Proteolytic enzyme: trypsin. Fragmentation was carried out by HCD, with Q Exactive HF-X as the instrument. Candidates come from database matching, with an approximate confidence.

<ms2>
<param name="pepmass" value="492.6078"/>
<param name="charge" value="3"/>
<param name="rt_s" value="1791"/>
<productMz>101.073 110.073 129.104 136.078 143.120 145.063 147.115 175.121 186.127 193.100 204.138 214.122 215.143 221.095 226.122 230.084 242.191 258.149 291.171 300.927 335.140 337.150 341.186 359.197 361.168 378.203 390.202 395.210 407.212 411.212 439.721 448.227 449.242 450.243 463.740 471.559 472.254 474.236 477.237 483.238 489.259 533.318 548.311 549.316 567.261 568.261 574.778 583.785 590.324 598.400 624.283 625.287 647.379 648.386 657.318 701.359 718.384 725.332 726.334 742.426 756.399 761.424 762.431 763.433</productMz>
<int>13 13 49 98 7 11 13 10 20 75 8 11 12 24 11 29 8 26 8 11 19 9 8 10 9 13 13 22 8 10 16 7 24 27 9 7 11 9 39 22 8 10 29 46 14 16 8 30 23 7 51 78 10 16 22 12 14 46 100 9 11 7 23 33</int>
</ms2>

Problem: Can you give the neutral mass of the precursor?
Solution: By the relation M = (m/z − 1.00728) × 3, M is 1474.802 Da.

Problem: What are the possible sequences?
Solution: LKQYPQQLSGGEK
Assignment confidence: 0.99

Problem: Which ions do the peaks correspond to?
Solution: imm. Q at 101.073; y1-H2O at 129.104; imm. Y at 136.078; y1 at 147.115; b2 at 242.191; y2-H2O at 258.149; y4 at 390.202; y9-NH3++ at 463.740; y9++ at 472.254; y5 at 477.237; b4 at 533.318; y6 at 590.324; y7-NH3 at 701.359; y7 at 718.384
Probably co-isolated: GYNVVASSGK (2+), giving y2 at 204.138; b2 at 221.095; y3 at 291.171; b3 at 335.140; y4 at 378.203; y5 at 449.242; y6 at 548.311; y7 at 647.379; y8 at 761.424